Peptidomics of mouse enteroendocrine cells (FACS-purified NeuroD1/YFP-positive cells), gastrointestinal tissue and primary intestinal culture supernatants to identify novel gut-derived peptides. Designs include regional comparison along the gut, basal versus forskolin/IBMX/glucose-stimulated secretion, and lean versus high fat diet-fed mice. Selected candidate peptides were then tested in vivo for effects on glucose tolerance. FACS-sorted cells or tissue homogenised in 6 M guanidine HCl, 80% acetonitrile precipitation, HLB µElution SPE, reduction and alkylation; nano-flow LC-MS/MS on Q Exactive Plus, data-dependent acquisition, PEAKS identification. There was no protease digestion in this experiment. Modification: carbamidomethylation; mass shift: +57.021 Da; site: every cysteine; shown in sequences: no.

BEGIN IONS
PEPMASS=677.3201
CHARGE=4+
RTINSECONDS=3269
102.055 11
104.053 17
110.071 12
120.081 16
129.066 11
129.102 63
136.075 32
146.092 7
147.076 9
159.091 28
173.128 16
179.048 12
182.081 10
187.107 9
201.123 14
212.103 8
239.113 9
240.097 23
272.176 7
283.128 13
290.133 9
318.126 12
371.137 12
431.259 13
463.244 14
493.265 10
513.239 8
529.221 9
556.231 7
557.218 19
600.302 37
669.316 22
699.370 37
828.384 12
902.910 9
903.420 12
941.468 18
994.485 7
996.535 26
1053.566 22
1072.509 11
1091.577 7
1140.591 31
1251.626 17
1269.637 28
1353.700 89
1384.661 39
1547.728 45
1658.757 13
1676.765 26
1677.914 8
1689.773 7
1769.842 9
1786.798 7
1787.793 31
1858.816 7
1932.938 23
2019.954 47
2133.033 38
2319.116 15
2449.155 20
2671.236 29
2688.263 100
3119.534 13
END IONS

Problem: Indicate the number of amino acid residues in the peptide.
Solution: Residues: 22.

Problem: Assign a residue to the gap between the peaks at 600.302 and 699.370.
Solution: That is a gap of 99.068, so it matches valine (V) (residue mass 99.068).

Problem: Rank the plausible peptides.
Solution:
- QQMWISKQEYDESGPSIVHRKC	90%

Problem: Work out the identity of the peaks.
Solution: 102.055: E immonium | 104.053: M immonium | 110.071: H immonium | 136.075: Y immonium | 159.091: W immonium | 173.128: internal IS-CO | 179.048: y1 | 201.123: internal IS | 239.113: b2-H2O | 240.097: b2-NH3 | 290.133: internal MW-CO | 318.126: internal MW | 371.137: b3-NH3 | 463.244: y3 | 556.231: b4-H2O | 557.218: b4-NH3 | 600.302: y4 | 669.316: b5-H2O | 699.370: y5 | 902.910: y15²⁺ | 996.535: y8 | 1053.566: y9 | 1140.591: y10 | 1251.626: y11-H2O | 1269.637: y11 | 1384.661: y12 | 1547.728: y13 | 1658.757: y14-H2O | 1676.765: y14 | 1786.798: y15-H2O | 1787.793: y15-NH3 | 2019.954: y17 | 2133.033: y18 | 2319.116: y19